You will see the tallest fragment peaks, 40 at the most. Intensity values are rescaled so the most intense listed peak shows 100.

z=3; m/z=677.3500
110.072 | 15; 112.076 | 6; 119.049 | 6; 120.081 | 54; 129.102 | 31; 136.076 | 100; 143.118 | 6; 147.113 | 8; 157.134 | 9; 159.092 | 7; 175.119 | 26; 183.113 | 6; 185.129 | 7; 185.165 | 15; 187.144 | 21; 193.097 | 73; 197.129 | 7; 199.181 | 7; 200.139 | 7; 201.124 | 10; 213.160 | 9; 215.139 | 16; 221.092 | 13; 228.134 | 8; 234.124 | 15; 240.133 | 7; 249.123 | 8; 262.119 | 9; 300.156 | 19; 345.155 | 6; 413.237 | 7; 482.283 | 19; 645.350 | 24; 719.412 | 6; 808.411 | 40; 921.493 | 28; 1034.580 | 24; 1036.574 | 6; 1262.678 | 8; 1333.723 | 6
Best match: GYN[Deamidated]FTLADILLYYGLHR (98%)
Formula: C97H140N22O26 | Precursor error: -1.3 ppm | Explained intensity: 75% | Bonds covered: 9 of 16 | Protein: Eukaryotic translation elongation factor 1 epsilon-1 (EEF1E1, O43324) | Location: 110-126 | Order not shown by the fragments: G1-Y2, N3-L6, D8-I9, G14-H16
Assignments:
  175.119 y1
  482.283 y4
  645.350 y5
  808.411 y6
  921.493 y7
  1034.580 y8
  1262.678 y10
  1333.723 y11
  221.092 b2
  193.097 a2
  157.134 int(LA-CO)
  185.129 int(LA)
  187.144 int(TL-CO)
  197.129 int(TL-H2O)
  215.139 int(TL)
  249.123 int(FT)
  300.156 int(LAD)
  413.237 int(LADI)
  110.072 imm. H
  120.081 imm. F
  136.076 imm. Y

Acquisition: Source organism: Homo sapiens. Sample details: material: primary fibroblasts; treatment: interleukin 1-beta; extract: cytoplasmic fraction; method: Q Exactive, data-dependent, label-free. Dissociation method: HCD.